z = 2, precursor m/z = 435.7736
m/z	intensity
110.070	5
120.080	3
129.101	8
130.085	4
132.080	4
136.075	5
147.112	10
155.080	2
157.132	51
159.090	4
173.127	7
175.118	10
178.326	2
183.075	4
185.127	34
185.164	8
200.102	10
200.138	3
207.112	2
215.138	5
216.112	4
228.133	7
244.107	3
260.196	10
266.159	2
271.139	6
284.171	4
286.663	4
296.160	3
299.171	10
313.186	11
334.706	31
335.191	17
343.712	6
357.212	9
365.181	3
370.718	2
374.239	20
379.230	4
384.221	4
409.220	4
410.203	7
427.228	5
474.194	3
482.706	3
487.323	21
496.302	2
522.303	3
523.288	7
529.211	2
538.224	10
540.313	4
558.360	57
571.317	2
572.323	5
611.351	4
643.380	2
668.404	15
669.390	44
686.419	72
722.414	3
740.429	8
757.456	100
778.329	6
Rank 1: IAQALNLK (99%)
Mods: none
Calculated mass: 869.5335 Da
Mass error: -0.9 ppm
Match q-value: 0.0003
Precursor neutral mass: 869.533 Da
Ions assigned:
- y1-H2O, 129.101
- y1-NH3, 130.085
- y1, 147.112
- a2, 157.132
- b2, 185.127
- int(AQ), 200.102
- int(LN-CO), 200.138
- int(LN), 228.133
- y2, 260.196
- int(AQA), 271.139
- b3-NH3, 296.160
- int(ALN), 299.171
- b3, 313.186
- y6 2+, 343.712
- y3-NH3, 357.212
- y7-NH3 2+, 370.718
- y3, 374.239
- y7 2+, 379.230
- b4, 384.221
- int(QALN), 427.228
- y4, 487.323
- y5, 558.360
- b6, 611.351
- y6-NH3, 669.390
- y6, 686.419
- y7-NH3, 740.429
- y7, 757.456

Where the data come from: The study's record names Yarrowia lipolytica and Rhodotorula toruloides. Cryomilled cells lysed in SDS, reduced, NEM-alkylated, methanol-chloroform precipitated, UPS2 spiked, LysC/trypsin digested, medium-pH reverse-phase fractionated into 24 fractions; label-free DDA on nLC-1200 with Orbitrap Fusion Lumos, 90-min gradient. Protein cleavage by trypsin. For these spectra the fragmentation method was HCD.